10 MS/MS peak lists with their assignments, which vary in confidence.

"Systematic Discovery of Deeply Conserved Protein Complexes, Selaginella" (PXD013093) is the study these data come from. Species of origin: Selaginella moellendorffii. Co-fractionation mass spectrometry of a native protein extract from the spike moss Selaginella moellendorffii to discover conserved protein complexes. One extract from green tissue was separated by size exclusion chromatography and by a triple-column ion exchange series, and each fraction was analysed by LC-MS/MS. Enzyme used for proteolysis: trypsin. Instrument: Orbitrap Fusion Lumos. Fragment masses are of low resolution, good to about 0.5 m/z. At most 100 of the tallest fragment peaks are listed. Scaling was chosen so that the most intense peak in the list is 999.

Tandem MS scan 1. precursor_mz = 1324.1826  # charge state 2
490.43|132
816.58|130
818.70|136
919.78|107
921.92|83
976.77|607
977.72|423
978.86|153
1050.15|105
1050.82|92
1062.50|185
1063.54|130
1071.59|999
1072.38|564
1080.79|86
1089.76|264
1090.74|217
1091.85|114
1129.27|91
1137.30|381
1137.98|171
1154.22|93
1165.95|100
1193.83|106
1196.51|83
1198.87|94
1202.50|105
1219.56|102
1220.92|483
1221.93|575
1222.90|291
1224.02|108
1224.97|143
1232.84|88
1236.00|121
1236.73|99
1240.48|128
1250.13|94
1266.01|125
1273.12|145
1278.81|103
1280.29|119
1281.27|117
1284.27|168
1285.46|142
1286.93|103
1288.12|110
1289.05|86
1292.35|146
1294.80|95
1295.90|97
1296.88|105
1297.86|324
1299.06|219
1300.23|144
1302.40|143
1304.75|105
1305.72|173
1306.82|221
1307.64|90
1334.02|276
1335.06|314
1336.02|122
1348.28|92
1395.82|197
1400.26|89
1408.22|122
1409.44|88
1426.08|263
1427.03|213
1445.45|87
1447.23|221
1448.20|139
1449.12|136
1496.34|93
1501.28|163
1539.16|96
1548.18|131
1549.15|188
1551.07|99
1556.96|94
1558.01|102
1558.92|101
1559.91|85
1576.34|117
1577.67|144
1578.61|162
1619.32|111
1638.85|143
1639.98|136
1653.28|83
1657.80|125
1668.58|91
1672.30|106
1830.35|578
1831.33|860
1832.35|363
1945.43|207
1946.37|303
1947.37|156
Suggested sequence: EMLMPVDPNATIIMLGTGTGIAPFR via the M+2 peak
Confidence: about even
Could also be: EMLMPVDPN(+0.98)ATIIMLGTGTGIAPFR via the M+1 peak, about even
Either deamidation, or the instrument picked a heavier isotope.
Fragment annotation (top candidate): 490.43 y_4, 816.58 b_7, 818.70 y_8, 919.78 y_9, 976.77 y_10, 977.72 y_10 13C, 1080.79 b_10-18, 1089.76 y_11, 1090.74 y_11 13C, 1220.92 y_12, 1294.80 b_12-18, 1295.90 b_12-17, 1334.02 y_13, 1426.08 b_13, 1427.03 b_13 13C, 1447.23 y_14, 1448.20 y_14 13C, 1548.18 y_15, 1556.96 b_14, 1558.01 b_14 13C, 1619.32 y_16, 1830.35 y_18, 1945.43 y_19, 1946.37 y_19 13C

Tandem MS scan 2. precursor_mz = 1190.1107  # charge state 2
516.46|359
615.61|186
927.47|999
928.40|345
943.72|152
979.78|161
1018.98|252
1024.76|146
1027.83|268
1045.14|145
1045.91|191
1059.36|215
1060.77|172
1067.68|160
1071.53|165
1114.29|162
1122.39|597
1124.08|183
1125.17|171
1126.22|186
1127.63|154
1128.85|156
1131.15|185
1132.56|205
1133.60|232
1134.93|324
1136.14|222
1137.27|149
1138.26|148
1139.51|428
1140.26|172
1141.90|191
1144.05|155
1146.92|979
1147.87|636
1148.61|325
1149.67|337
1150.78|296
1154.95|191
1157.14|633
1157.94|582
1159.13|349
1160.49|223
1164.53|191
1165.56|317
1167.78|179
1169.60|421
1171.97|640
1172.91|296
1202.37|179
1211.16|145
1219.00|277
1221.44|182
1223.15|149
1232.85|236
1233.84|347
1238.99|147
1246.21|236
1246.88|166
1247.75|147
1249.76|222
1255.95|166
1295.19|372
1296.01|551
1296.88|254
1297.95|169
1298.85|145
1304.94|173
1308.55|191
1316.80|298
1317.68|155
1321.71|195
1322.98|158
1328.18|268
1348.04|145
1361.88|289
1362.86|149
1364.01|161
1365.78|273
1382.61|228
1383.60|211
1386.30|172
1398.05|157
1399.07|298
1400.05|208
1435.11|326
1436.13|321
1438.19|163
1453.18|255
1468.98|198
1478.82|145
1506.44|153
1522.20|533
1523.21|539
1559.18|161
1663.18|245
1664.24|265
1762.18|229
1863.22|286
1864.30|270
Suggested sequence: FNGALNVDISEFQTNLVPFPR via the M+1 peak
Confidence: less likely
Could also be: FN(+0.98)GALNVDISEFQTNLVPFPR, less likely
Either deamidation, or the instrument picked a heavier isotope.
Fragment annotation (top candidate): 516.46 y_4, 615.61 y_5, 943.72 y_8, 1059.36 y_19^2, 1219.00 y_10, 1348.04 y_11, 1435.11 y_12, 1436.13 y_12 13C, 1663.18 y_14, 1664.24 y_14 13C, 1762.18 y_15, 1863.22 b_17, 1864.30 b_17 13C

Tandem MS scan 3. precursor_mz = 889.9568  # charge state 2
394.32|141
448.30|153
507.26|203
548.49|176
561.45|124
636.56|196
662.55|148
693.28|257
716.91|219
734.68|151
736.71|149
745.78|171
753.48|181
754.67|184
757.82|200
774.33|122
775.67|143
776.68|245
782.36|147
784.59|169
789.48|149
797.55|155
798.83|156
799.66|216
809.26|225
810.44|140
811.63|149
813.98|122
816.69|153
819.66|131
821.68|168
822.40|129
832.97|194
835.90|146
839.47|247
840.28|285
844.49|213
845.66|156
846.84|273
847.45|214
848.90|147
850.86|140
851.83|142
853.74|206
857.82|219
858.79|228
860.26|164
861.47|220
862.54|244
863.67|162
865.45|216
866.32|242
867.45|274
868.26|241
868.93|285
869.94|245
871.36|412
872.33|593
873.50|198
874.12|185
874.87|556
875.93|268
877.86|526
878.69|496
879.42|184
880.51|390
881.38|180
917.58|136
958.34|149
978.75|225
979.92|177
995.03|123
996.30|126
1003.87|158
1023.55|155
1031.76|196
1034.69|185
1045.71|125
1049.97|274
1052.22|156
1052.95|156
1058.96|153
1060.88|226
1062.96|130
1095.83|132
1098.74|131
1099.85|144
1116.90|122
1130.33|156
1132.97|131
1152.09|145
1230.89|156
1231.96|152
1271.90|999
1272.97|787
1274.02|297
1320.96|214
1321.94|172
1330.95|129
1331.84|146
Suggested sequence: TYELPDGQVITIGSER via the M+1 peak
Confidence: highly likely
Fragment annotation: 394.32 b_3, 448.30 y_4, 561.45 y_5, 662.55 y_6, 775.67 y_7, 776.68 b_7, 874.87 y_8, 875.93 y_8 13C, 880.51 parent-18^2, 1003.87 b_9, 1098.74 b_10-18, 1116.90 b_10, 1271.90 y_12, 1272.97 y_12 13C, 1330.95 b_12

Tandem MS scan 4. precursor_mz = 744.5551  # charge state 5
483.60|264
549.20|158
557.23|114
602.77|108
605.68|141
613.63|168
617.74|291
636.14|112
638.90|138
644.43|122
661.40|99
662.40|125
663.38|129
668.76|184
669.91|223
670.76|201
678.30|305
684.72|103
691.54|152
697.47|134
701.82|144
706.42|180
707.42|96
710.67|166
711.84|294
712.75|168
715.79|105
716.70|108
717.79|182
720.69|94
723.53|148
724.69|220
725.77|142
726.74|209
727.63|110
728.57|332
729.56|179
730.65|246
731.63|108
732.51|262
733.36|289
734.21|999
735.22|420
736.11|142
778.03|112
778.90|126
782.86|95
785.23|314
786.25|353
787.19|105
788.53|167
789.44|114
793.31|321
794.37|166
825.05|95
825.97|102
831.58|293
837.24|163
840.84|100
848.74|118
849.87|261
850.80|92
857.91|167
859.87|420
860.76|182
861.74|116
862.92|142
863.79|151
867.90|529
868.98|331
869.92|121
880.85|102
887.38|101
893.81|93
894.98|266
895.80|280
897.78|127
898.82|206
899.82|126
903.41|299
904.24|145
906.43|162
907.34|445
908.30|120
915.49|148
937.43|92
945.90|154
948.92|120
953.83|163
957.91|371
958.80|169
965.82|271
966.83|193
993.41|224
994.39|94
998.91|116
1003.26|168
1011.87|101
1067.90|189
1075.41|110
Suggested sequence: KPEEIGAGDQGHM(+15.99)FGYATDETEELMPLSHVLATK via the M+1 peak
Confidence: about even
Could also be: KPEEIGAGDQ(+0.98)GHM(+15.99)FGYATDETEELMPLSHVLATK, less likely; KPEEIGAGDQGHMFGYATDETEELM(+15.99)PLSHVLATK via the M+1 peak, less likely
Fragment annotation (top candidate): 786.25 b_15^2, 957.91 y_17^2

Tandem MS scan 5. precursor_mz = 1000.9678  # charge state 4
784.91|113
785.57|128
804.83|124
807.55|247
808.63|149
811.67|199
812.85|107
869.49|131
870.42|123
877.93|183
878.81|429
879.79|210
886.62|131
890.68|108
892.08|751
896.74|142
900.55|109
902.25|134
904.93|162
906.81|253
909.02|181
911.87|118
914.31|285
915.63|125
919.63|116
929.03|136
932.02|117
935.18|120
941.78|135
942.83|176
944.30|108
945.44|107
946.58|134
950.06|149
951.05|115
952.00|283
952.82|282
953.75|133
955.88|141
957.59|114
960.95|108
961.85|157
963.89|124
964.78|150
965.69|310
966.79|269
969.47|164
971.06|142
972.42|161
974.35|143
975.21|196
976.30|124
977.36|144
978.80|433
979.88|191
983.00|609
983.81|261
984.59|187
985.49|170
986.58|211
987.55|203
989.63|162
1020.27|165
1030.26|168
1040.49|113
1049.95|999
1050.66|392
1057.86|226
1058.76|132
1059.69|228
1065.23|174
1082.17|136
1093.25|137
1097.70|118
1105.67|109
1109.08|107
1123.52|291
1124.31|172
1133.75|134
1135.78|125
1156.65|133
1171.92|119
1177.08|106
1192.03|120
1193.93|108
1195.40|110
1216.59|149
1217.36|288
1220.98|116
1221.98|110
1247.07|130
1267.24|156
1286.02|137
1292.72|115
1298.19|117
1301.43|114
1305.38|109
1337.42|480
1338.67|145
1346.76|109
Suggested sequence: FLGPFSEQTPSYLTGEFPGDYGWDTAGLSADPETFAK via the M+2 peak
Confidence: more likely than not
Fragment annotation: 807.55 y_7, 808.63 y_7 13C, 878.81 y_8, 879.79 y_8 13C, 965.69 y_9, 1049.95 y_20^2, 1135.78 y_11

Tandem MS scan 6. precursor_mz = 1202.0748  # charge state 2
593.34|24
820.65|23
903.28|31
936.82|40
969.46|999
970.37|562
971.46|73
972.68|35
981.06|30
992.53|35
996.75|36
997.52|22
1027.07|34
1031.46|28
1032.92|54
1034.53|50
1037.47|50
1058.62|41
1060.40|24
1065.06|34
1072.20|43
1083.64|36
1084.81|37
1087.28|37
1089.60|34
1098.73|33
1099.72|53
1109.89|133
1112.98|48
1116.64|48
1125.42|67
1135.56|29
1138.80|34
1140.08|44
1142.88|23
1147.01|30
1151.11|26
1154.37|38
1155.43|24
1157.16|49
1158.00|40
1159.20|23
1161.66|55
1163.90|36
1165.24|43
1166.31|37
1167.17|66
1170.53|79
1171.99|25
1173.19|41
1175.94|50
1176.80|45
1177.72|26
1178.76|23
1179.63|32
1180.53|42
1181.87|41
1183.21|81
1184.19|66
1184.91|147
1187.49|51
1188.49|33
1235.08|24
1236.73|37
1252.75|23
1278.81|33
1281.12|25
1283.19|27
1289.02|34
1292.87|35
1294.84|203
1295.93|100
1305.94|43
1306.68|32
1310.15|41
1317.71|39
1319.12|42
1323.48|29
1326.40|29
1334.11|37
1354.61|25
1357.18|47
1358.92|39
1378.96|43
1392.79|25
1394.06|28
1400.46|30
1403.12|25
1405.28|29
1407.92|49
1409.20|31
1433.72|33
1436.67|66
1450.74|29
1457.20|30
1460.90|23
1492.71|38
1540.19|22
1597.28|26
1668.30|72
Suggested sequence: not identified

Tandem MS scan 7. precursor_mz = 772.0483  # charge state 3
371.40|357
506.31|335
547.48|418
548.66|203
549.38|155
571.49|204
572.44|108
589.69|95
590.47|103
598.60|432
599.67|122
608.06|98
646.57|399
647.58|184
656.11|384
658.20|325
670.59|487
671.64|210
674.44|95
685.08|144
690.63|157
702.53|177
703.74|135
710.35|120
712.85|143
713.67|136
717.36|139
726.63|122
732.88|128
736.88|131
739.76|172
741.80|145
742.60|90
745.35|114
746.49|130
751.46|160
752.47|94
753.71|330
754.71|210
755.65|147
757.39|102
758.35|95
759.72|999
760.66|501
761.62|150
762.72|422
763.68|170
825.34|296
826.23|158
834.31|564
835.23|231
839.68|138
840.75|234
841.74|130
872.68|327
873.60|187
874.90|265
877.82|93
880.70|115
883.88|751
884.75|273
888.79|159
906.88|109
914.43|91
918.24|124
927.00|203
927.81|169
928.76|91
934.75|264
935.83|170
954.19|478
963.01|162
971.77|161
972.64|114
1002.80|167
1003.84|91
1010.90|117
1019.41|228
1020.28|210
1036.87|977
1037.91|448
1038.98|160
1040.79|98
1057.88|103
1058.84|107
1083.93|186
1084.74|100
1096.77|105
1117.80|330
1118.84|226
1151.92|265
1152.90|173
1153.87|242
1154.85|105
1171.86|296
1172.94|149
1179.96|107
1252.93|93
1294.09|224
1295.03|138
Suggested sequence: AKADHEEVSEVDN(+0.98)ELVSAIEK via the M+1 peak
Confidence: more likely than not
Could also be: AKADHEEVSEVDNELVSAIEK via the M+2 peak, less likely
Either deamidation, or the instrument picked a heavier isotope.
Fragment annotation (top candidate): 547.48 y_5, 548.66 y_5 13C, 598.60 b_11^2, 646.57 y_6, 647.58 y_6 13C, 656.11 b_12^2, 759.72 y_7, 760.66 y_7 13C, 834.31 b_15^2, 880.70 b_8, 883.88 b_16^2, 888.79 y_8, 954.19 b_18-18^2, 963.01 b_18^2, 1057.88 y_19^2, 1096.77 b_10

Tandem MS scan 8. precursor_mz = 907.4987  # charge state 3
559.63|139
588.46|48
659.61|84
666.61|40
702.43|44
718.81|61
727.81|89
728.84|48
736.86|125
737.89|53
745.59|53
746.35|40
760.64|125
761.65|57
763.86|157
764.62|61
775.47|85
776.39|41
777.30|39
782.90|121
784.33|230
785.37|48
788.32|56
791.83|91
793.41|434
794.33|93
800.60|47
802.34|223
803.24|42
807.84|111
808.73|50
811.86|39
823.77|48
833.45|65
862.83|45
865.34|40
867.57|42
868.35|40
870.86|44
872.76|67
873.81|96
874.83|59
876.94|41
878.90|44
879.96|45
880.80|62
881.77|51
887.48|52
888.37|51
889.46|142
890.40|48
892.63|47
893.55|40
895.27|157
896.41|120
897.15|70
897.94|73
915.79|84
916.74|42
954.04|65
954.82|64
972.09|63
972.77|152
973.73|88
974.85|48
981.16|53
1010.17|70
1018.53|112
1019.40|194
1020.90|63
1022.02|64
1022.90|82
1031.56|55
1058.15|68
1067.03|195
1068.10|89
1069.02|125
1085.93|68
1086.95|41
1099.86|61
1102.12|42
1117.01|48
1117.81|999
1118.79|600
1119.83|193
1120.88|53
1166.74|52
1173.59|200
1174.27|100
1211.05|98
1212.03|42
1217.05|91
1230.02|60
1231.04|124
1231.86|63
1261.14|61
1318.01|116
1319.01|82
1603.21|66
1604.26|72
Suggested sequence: TKIELSSLTQTSISLPFITATADGPK via the M+1 peak
Confidence: highly likely
Fragment annotation: 559.63 y_11^2, 588.46 y_6, 659.61 y_7 or y_13^2, 736.86 b_14-18^2, 760.64 y_8, 761.65 y_8 13C, 793.41 b_15-18^2, 802.34 b_15^2, 872.76 b_8, 873.81 y_9 or y_25^3, 1020.90 y_10, 1067.03 b_20^2, 1117.81 y_11, 1118.79 y_11 13C, 1231.04 y_12, 1231.86 y_12 13C, 1318.01 y_13, 1319.01 y_13 13C, 1603.21 b_15, 1604.26 b_15 13C

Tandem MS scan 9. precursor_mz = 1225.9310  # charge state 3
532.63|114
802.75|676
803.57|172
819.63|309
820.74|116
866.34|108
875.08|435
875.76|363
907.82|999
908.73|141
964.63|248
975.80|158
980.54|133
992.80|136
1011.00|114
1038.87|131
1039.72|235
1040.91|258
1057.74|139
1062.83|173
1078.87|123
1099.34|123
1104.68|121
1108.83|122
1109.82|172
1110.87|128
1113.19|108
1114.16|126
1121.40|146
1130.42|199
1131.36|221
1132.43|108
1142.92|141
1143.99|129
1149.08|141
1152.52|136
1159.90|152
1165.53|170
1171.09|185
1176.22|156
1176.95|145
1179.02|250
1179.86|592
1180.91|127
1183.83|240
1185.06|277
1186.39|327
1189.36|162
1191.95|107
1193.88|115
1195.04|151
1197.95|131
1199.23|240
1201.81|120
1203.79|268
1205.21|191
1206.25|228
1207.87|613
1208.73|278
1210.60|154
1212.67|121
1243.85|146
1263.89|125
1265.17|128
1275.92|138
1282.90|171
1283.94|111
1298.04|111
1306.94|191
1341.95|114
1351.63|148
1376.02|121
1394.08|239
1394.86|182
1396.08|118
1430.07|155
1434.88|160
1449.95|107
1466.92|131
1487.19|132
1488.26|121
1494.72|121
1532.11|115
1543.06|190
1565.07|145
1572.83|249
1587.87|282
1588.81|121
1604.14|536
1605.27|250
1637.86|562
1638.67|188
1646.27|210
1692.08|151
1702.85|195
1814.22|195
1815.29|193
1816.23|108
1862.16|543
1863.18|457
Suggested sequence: IPWDM(+15.99)LNSWFQEQGLPLPDQSNSGVGMVFLPR via the M+1 peak
Confidence: about even
Could also be: IPWDM(+15.99)LN(+0.98)SWFQEQGLPLPDQSNSGVGMVFLPR, less likely; IPWDM(+15.99)LNSWFQEQGLPLPDQ(+0.98)SNSGVGMVFLPR, less likely
Either deamidation, or the instrument picked a heavier isotope.
Fragment annotation (top candidate): 532.63 y_4, 802.75 y_15^2 or y_7-17, 819.63 y_7, 820.74 y_7 13C, 875.08 b_14^2, 907.82 y_17^2, 975.80 y_9, 992.80 y_19^2, 1062.83 y_10, 1121.40 y_21^2, 1142.92 b_19^2, 1159.90 b_9 or y_11-17, 1176.95 y_11, 1197.95 b_20-18^2, 1263.89 y_12, 1306.94 b_10, 1434.88 b_11, 1604.14 y_15, 1605.27 y_15 13C, 1692.08 b_13, 1814.22 y_17, 1815.29 y_17 13C, 1862.16 b_15, 1863.18 b_15 13C

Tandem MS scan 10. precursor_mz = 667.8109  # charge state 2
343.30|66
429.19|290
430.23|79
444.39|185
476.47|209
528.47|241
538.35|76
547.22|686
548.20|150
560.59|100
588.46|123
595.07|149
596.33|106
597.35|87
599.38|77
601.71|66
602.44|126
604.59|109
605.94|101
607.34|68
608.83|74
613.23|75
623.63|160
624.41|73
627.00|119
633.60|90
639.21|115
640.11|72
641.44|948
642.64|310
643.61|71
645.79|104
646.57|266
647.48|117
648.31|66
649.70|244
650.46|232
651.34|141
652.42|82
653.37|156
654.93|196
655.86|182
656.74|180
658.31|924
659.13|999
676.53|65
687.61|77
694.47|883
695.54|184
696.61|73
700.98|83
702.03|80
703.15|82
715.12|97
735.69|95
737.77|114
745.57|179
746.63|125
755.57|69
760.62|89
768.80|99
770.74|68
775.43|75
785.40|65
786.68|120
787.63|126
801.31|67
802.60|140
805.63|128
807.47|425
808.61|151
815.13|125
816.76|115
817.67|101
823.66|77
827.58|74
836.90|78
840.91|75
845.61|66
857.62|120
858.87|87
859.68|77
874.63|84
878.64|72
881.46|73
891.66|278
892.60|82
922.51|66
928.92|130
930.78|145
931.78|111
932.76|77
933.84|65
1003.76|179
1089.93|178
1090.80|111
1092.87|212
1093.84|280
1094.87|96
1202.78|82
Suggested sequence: DSEPVLSM(+31.99)TPLN
Confidence: highly likely
Source protein: Photosystem II CP43 reaction center protein (psbC, C7B2K3)
Protein positions: 462-473
Fragment annotation: 343.30 y_3, 429.19 b_4, 430.23 b_4 13C, 444.39 y_4, 528.47 b_5, 607.34 y_5, 641.44 b_6, 642.64 b_6 13C, 659.13 parent-18^2, 676.53 y_6-18, 694.47 y_6, 695.54 y_6 13C, 807.47 y_7, 808.61 y_7 13C, 891.66 b_8, 892.60 b_8 13C, 1003.76 y_9, 1202.78 b_11